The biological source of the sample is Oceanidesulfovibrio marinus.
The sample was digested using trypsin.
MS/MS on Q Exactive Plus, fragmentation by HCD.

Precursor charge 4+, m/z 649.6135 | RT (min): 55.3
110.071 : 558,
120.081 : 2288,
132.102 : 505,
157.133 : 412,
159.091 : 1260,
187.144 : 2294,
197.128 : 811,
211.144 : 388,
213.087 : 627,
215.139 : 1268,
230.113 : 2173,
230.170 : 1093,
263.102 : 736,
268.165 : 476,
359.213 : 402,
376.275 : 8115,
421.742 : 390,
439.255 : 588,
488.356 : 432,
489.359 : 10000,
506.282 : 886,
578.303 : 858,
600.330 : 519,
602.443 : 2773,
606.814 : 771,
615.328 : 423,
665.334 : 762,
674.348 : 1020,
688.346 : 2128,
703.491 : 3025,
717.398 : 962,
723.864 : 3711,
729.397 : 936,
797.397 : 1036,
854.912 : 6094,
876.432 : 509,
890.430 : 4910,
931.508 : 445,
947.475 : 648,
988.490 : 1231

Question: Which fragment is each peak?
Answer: 376.275 is y(1); 489.359 is y(2); 602.443 is y(3); 703.491 is y(4); 359.213 is b(1); 506.282 is b(2); 931.508 is b(6); 578.303 is b(8)++; 606.814 is b(9)++; 688.346 is b(10)++; 723.864 is b(11)++; 797.397 is b(12)++; 854.912 is b(13)++; 890.430 is b(14)++; 988.490 is b(16)-H2O++; 187.144 is int(IT-CO); 197.128 is int(IT-H2O); 211.144 is int(PL); 215.139 is int(IT); 263.102 is int(FD); 110.071 is imm. H; 120.081 is imm. F; 230.170 is cleaved tag

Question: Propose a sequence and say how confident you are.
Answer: [+229.1629]-EFPLNTHSGYAFDAITLLK[+229.1629]
Probability correct: 99%

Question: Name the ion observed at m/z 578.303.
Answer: The ion b(8)++ gives the peak at m/z 578.303; it corresponds to the first 8 residues (EFPLNTHS), charge 2+.

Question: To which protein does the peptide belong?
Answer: ABC transporter substrate-binding protein (E8L03_15205, A0ABX6NKN9), residues 311 to 329; it is shared, with other genes numbering 1.